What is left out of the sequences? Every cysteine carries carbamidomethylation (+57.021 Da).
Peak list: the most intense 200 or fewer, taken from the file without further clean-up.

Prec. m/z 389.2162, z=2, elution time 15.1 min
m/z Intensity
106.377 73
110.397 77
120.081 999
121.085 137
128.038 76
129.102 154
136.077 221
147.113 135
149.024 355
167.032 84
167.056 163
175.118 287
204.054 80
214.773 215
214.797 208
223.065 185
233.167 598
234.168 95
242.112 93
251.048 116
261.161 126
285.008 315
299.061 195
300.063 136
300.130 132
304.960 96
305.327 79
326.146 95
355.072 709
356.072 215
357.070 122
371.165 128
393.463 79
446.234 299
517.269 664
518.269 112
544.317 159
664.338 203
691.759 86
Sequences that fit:
#1 LFAGGNAK, 99%
Modifications: none
Formula: C35H56N10O10
Precursor mass error: -0.3 ppm
Share of listed intensity explained: 44%
Measured neutral mass: 776.418 Da
Residues whose order the peaks leave open: A3-G5, N6-A7
Fragment ions:
y1	147.11
y6	517.27
y7	664.34
b2	261.16
b5	446.23
y1-H2O	129.10
a2	233.17
AGGN internal	300.13
F immonium	120.08
F immonium iso1	121.09
a2 iso1	234.17
y6 iso1	518.27

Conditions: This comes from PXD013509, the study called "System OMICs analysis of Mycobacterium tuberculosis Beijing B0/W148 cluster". Source species: Mycobacterium tuberculosis. Recorded for this sample: material: cells; medium: Middlebrook 7H9 with OADC; extract: whole-cell lysate, in-gel trypsin digest. Digestion of the proteins employed trypsin. Instrument = Q Exactive.